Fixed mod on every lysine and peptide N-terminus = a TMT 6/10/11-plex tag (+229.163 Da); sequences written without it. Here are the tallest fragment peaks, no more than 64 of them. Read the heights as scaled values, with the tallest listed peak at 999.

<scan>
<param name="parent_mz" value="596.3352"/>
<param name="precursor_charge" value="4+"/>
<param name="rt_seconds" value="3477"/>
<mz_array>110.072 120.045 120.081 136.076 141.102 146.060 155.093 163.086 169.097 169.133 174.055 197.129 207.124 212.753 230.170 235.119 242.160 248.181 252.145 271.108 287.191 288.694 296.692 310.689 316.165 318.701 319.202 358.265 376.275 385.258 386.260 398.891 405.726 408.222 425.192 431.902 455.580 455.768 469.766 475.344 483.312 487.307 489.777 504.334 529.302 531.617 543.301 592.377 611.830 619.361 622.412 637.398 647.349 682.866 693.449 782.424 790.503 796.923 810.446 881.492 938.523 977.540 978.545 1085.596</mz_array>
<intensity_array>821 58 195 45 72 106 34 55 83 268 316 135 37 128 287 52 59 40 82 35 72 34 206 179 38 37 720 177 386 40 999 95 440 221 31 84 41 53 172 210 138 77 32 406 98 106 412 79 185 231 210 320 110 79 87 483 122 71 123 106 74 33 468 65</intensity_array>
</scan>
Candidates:
1) SRPAPAEFHAALDPAFVK - 99%
Modified residues: only the fixed ones
Chemical formula: C105[13C]8H174N26[15N]2O28
Calculated monoisotopic mass: 2381.3261 Da
Protein's organism: Equus caballus
Order taken from the database: S1-E7, L12-D13
Fragment assignments:
ion	m/z
imm. H	110.072
imm. F	120.081
tag ion	230.170
internal PAF	316.165
y1-18	358.265
y1	376.275
b9(3+)	408.222
b10(3+)	431.902
b11(3+)	455.580
b7(2+)	469.766
y2	475.344
b13(3+)	531.617
b8(2+)	543.301
b9(2+)	611.830
y3	622.412
b10(2+)	647.349
b11(2+)	682.866
y4	693.449
y5	790.503
b13(2+)	796.923
b7	938.523
b8	1085.596
Probably mixed in: GVPHWPVYDQK [z=3] - b2 386.260, b3 483.312, y2 504.334, y3 619.361, y4 782.424, y5 881.492, y6 978.545

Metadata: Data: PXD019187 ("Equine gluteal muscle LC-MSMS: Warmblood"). Material from Equus caballus was analysed. The enzyme used for digestion was trypsin. MS/MS acquired on Q Exactive HF.